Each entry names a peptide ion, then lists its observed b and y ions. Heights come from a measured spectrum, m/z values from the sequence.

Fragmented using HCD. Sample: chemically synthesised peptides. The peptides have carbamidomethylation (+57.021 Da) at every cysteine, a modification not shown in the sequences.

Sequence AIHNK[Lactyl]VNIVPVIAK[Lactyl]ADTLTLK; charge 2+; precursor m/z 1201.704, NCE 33
147.113	142	y1
260.197	91	y2
322.187	788	b3
361.245	175	y3
436.230	499	b4
474.329	102	y4
575.376	294	y5
579.835	65	b10 2+
636.346	946	b5
690.403	245	y6
735.415	650	b6
761.440	175	y7
849.458	510	b7
961.556	151	y8
962.542	770	b8
1032.594	190	y9
1061.610	833	b9
1109.644	89	y19 2+
1145.678	117	y10
1257.731	98	b11
1341.799	999	y12
1440.867	391	y13
1441.853	352	b13
1553.951	99	y14
1667.994	229	y15
1767.063	133	y16

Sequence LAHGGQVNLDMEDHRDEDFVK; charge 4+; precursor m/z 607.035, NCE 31
147.113	549	y1
185.128	45	b2
197.128	38	y3 2+
246.181	130	y2
282.648	79	b6 2+
322.187	126	b3
332.182	67	b7 2+
349.174	9	y8 3+
379.209	76	b4
387.516	5	y9 3+
389.204	102	b8 2+
393.250	137	y3
430.530	13	y10 3+
436.230	83	b5
445.746	47	b9 2+
454.727	10	y7 2+
474.210	55	y11 3+
508.277	72	y4
512.553	12	y12 3+
523.257	426	y8 2+
550.247	97	y13 3+
564.289	999	b6
568.779	12	b11 2+
580.770	79	y9 2+
621.284	8	y15 3+
633.301	18	b12 2+
637.319	75	y5
645.291	231	y10 2+
663.357	350	b7
663.971	2	y16 3+
710.812	492	y11 2+
747.671	20	y19 3+
760.343	78	b20 3+
768.325	744	y12 2+
771.350	25	y20 3+
777.400	302	b8
824.867	343	y13 2+
881.889	137	y14 2+
890.484	31	b9
908.447	21	y7
931.423	21	y15 2+
995.452	3	y16 2+
1005.511	24	b10
1016.943	3	b18 2+
1045.506	46	y8
1052.474	12	y18 2+
1136.552	1	b11
1160.533	8	y9
1289.576	11	y10
1420.616	12	y11
1517.680	4	b14

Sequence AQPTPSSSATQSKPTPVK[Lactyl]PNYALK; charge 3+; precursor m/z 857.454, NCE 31
147.113	104	y1
200.103	999	b2
260.197	6	y2
297.156	15	b3
331.234	6	y3
353.200	38	y6 2+
398.203	28	b4
494.297	7	y4
551.319	226	y9 2+
582.288	62	b6
608.340	14	y5
650.369	30	y11 2+
669.320	22	b7
705.393	273	y6
757.932	12	y13 2+
821.962	37	y14 2+
872.486	80	y15 2+
905.509	65	y7
908.004	82	y16 2+
951.520	146	y17 2+
995.036	103	y18 2+
1004.578	6	y8
1038.552	165	y19 2+
1039.032	129	b20 2+
1087.079	675	y20 2+
1101.630	152	y9
1137.602	27	y21 2+
1186.129	603	y22 2+
1202.678	4	y10
1212.624	10	b23 2+
1271.623	5	b13
1299.731	340	y11
1427.826	36	y12
1514.858	83	y13
1642.916	8	y14
1743.964	6	y15

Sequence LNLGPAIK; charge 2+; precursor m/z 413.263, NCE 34
147.113	150	y1
228.134	999	b2
260.197	239	y2
331.234	92	y3
341.218	39	b3
428.287	832	y4

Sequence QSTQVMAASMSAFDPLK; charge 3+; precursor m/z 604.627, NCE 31
147.113	249	y1
216.098	93	b2
260.197	117	y2
310.176	17	y5 2+
345.695	111	y6 2+
357.250	510	y3
445.204	49	b4
544.273	187	b5
619.345	157	y5
675.313	288	b6
690.382	172	y6
746.350	94	b7
777.414	999	y7
817.387	68	b8
908.455	241	y8
995.487	213	y9

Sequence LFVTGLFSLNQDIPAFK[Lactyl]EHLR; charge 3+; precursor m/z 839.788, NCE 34
175.119	136	y1
261.160	328	b2
288.203	37	y2
360.228	45	b3
425.262	74	y3
461.276	19	b4
518.297	34	b5
535.293	93	y8 2+
554.305	60	y4
754.421	69	y5
901.489	95	y6
943.992	30	y15 2+
972.526	70	y7
1069.579	999	y8
1182.663	165	y9
1297.690	126	y10
1425.749	71	y11
1539.791	156	y12
1652.875	48	y13
1739.907	28	y14

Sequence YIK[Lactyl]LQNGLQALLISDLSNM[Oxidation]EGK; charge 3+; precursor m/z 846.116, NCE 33
147.113	255	y1
204.134	217	y2
277.155	136	b2
416.732	64	b6 2+
445.243	270	b7 2+
477.271	375	b3
480.212	155	y4
501.785	171	b8 2+
565.814	335	b9 2+
590.355	175	b4
594.255	212	y5
601.332	770	b10 2+
657.874	83	b11 2+
681.287	363	y6
718.413	141	b5
794.371	491	y7
824.435	78	y15 2+
832.456	58	b6
889.478	413	b7
909.398	314	y8
996.430	999	y9
1002.562	280	b8
1109.514	646	y10
1130.620	132	b9
1201.658	491	b10
1222.598	428	y11
1314.742	83	b11